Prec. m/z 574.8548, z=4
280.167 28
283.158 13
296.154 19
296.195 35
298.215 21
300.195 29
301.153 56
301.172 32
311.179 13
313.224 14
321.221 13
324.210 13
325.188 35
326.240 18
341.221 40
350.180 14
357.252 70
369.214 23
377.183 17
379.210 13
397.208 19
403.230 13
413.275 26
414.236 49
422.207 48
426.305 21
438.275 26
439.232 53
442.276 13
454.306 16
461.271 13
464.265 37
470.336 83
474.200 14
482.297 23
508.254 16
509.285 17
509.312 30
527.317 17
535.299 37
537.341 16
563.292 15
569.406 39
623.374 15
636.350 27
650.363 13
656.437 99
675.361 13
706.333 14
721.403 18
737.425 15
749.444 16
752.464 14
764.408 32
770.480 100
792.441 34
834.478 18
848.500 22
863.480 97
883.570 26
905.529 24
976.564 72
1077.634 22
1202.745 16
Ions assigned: 357.252: y3 +LPK | 470.336: y4 +L | 569.406: y5 +V | 656.437: y6 +S | 770.480: y7 +N | 883.570: y8 +I | 298.215: b3 +LLA | 454.306: b5 +GV | 1202.745: b13 | 752.464: y7-H2O | 1077.634: y10-NH3 | 537.341: b6-H2O | 905.529: b19-NH3 2+ | 300.195: int. SVL | 301.153: int. NSV | 325.188: int. IPN | 341.221: int. LAGV | 379.210: int. IAHG | 413.275: int. SVLL | 414.236: int. INSV | 438.275: int. IPNI | 439.232: int. PNIN
Peptide call: LLAGVTIAHGGVIPNINSVLLPK
Confidence: 0.90
Mods: none
Molecular formula: C106H182N28O28
Error: +9.7 ppm
Share of listed intensity explained: 47%
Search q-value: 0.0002
Precursor neutral mass: 2295.390 Da

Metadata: The sample is from Hordeum vulgare. Sample conditions: strain: Morex. The proteins were cleaved with trypsin. MS used: maXis.